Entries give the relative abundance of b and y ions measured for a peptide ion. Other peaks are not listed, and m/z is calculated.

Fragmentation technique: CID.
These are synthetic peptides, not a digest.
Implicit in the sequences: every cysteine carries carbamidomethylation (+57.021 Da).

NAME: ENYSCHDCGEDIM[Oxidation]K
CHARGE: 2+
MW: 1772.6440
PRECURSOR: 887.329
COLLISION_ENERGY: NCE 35
mz=294.148 int=20.0 y2
mz=407.156 int=53.3 b3
mz=522.259 int=40.0 y4
mz=640.739 int=13.3 y10^2
mz=684.255 int=26.7 y11^2
mz=708.323 int=26.7 y6
mz=765.786 int=86.7 y12^2
mz=791.278 int=53.3 b6
mz=814.277 int=20.0 b13^2
mz=822.808 int=60.0 y13^2
mz=868.354 int=73.3 y7
mz=906.305 int=53.3 b7
mz=983.381 int=60.0 y8
mz=1066.335 int=20.0 b8
mz=1120.440 int=46.7 y9
mz=1252.399 int=40.0 b10
mz=1280.470 int=20.0 y10
mz=1367.502 int=100.0 y11
mz=1480.510 int=33.3 b12
mz=1627.546 int=13.3 b13

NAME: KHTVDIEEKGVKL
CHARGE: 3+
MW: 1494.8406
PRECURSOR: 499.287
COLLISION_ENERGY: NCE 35
mz=260.197 int=2.0 y2
mz=266.161 int=1.0 b2
mz=337.216 int=4.0 y6^2
mz=412.219 int=1.0 b7^2
mz=416.287 int=4.0 y4
mz=458.279 int=20.0 y8^2
mz=515.793 int=2.0 y9^2
mz=540.788 int=1.0 b9^2
mz=544.382 int=2.0 y5
mz=565.327 int=2.0 y10^2
mz=581.304 int=7.0 b5
mz=615.851 int=10.0 y11^2
mz=618.833 int=11.0 b11^2
mz=673.424 int=4.0 y6
mz=682.880 int=11.0 b12^2
mz=684.380 int=100.0 y12^2
mz=802.467 int=2.0 y7
mz=823.431 int=2.0 b7

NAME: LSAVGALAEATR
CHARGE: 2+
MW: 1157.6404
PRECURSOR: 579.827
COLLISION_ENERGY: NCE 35
mz=175.119 int=2.0 y1
mz=201.123 int=3.0 b2
mz=272.160 int=8.0 b3
mz=276.167 int=11.0 y2
mz=347.204 int=13.0 y3
mz=371.229 int=17.0 b4
mz=428.250 int=5.0 b5
mz=444.251 int=2.0 y9^2
mz=476.246 int=31.0 y4
mz=479.769 int=14.0 y10^2
mz=499.287 int=14.0 b6
mz=523.285 int=3.0 y11^2
mz=547.283 int=54.0 y5
mz=612.372 int=20.0 b7
mz=660.367 int=35.0 y6
mz=683.409 int=15.0 b8
mz=731.405 int=22.0 y7
mz=788.426 int=100.0 y8
mz=812.451 int=8.0 b9
mz=883.488 int=9.0 b10
mz=887.495 int=17.0 y9
mz=958.532 int=11.0 y10
mz=984.536 int=5.0 b11
mz=1045.564 int=3.0 y11

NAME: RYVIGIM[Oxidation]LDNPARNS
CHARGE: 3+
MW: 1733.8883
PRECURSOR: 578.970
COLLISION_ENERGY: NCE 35
mz=220.093 int=7.0 y2
mz=272.646 int=12.0 y5^2
mz=320.172 int=3.0 b2
mz=329.667 int=7.0 y6^2
mz=351.719 int=6.0 b6^2
mz=376.194 int=18.0 y3
mz=387.180 int=3.0 y7^2
mz=419.240 int=9.0 b3
mz=425.236 int=51.0 b7^2
mz=443.723 int=7.0 y8^2
mz=447.231 int=10.0 y4
mz=481.778 int=14.0 b8^2
mz=517.240 int=18.0 y9^2
mz=532.324 int=19.0 b4
mz=539.292 int=27.0 b9^2
mz=544.284 int=75.0 y5
mz=589.346 int=10.0 b5
mz=596.313 int=19.0 b10^2
mz=602.293 int=3.0 y11^2
mz=644.840 int=3.0 b11^2
mz=658.327 int=25.0 y6
mz=658.835 int=10.0 y12^2
mz=680.358 int=14.0 b12^2
mz=702.430 int=34.0 b6
mz=758.409 int=100.0 b13^2
mz=773.354 int=14.0 y7
mz=815.430 int=30.0 b14^2
mz=849.465 int=23.0 b7
mz=886.438 int=11.0 y8
mz=962.549 int=3.0 b8
mz=1033.473 int=3.0 y9
mz=1077.576 int=4.0 b9
mz=1191.619 int=5.0 b10

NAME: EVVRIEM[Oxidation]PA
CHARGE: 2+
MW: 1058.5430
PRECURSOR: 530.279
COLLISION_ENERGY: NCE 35
mz=187.108 int=61.0 y2
mz=229.118 int=3.0 b2
mz=328.187 int=2.0 b3
mz=334.143 int=20.0 y3
mz=416.223 int=3.0 y7^2
mz=437.229 int=8.0 b7^2
mz=463.186 int=8.0 y4
mz=465.758 int=1.0 y8^2
mz=484.288 int=4.0 b4
mz=485.755 int=10.0 b8^2
mz=576.270 int=2.0 y5
mz=597.372 int=5.0 b5
mz=726.414 int=20.0 b6
mz=732.371 int=8.0 y6
mz=831.439 int=9.0 y7
mz=873.450 int=100.0 b7

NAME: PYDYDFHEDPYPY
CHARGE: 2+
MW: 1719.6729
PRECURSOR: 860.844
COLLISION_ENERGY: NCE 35
mz=261.123 int=8.2 b2
mz=279.134 int=41.1 y2
mz=376.150 int=12.3 b3
mz=442.197 int=32.9 y3
mz=469.688 int=2.7 b7^2
mz=534.227 int=1.4 y8^2
mz=539.250 int=35.6 y4
mz=591.741 int=6.8 y9^2
mz=640.249 int=6.8 b10^2
mz=654.241 int=16.4 b5
mz=721.780 int=15.1 b11^2
mz=730.786 int=2.7 y11^2
mz=770.307 int=80.8 b12^2
mz=783.320 int=2.7 y6
mz=801.309 int=6.8 b6
mz=812.317 int=2.7 y12^2
mz=920.378 int=11.0 y7
mz=938.368 int=6.8 b7
mz=1067.411 int=27.4 b8
mz=1182.438 int=72.6 b9
mz=1279.490 int=19.2 b10
mz=1345.537 int=5.5 y10
mz=1442.554 int=100.0 b11
mz=1460.564 int=8.2 y11

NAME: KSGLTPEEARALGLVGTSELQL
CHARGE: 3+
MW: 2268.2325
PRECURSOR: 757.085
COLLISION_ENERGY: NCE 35
mz=260.160 int=6.6 y2
mz=373.245 int=5.3 y3
mz=386.240 int=1.3 b4
mz=421.716 int=1.3 b8^2
mz=457.235 int=2.6 b9^2
mz=487.287 int=5.3 b5
mz=502.287 int=2.6 y4
mz=535.285 int=5.3 b10^2
mz=570.804 int=3.9 b11^2
mz=584.340 int=6.6 b6
mz=589.319 int=10.5 y5
mz=627.346 int=65.8 b12^2
mz=655.857 int=9.2 b13^2
mz=678.896 int=5.3 y13^2
mz=690.367 int=6.6 y6
mz=712.399 int=51.3 b14^2
mz=713.383 int=80.3 b7
mz=714.414 int=18.4 y14^2
mz=747.388 int=50.0 y7
mz=761.933 int=35.5 b15^2
mz=790.444 int=6.6 b16^2
mz=840.968 int=48.7 b17^2
mz=842.425 int=15.8 b8
mz=843.457 int=3.9 y16^2
mz=846.457 int=9.2 y8
mz=884.484 int=22.4 b18^2
mz=913.463 int=3.9 b9
mz=942.507 int=5.3 y18^2
mz=949.005 int=100.0 b19^2
mz=959.541 int=2.6 y9
mz=999.049 int=5.3 y19^2
mz=1005.547 int=98.7 b20^2
mz=1016.562 int=10.5 y10
mz=1027.560 int=3.9 y20^2
mz=1069.564 int=38.2 b10
mz=1071.076 int=25.0 y21^2
mz=1253.685 int=2.6 b12

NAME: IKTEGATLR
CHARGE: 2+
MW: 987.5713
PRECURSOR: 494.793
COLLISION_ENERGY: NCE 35
mz=175.119 int=3.0 y1
mz=242.186 int=24.0 b2
mz=288.203 int=2.0 y2
mz=343.234 int=4.0 b3
mz=389.251 int=2.0 y3
mz=407.737 int=2.0 b8^2
mz=438.251 int=31.0 y8^2
mz=460.288 int=4.0 y4
mz=472.277 int=9.0 b4
mz=517.309 int=16.0 y5
mz=529.298 int=2.0 b5
mz=646.352 int=17.0 y6
mz=747.400 int=100.0 y7
mz=814.467 int=2.0 b8

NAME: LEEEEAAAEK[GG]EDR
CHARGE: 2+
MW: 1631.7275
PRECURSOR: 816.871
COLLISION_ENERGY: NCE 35
mz=243.134 int=5.0 b2
mz=290.146 int=7.0 y2
mz=372.177 int=9.0 b3
mz=419.188 int=14.0 y3
mz=501.219 int=7.0 b4
mz=502.244 int=2.0 y8^2
mz=566.765 int=3.0 y9^2
mz=630.262 int=9.0 b5
mz=631.286 int=4.0 y10^2
mz=661.326 int=47.0 y4
mz=695.808 int=35.0 y11^2
mz=701.299 int=17.0 b6
mz=729.815 int=5.0 b12^2
mz=760.329 int=37.0 y12^2
mz=772.336 int=34.0 b7
mz=790.369 int=61.0 y5
mz=843.373 int=18.0 b8
mz=861.406 int=100.0 y6
mz=932.443 int=87.0 y7
mz=972.416 int=15.0 b9
mz=1003.480 int=60.0 y8
mz=1132.523 int=29.0 y9
mz=1214.554 int=9.0 b10
mz=1261.566 int=11.0 y10
mz=1343.596 int=7.0 b11
mz=1390.608 int=7.0 y11
mz=1458.623 int=8.0 b12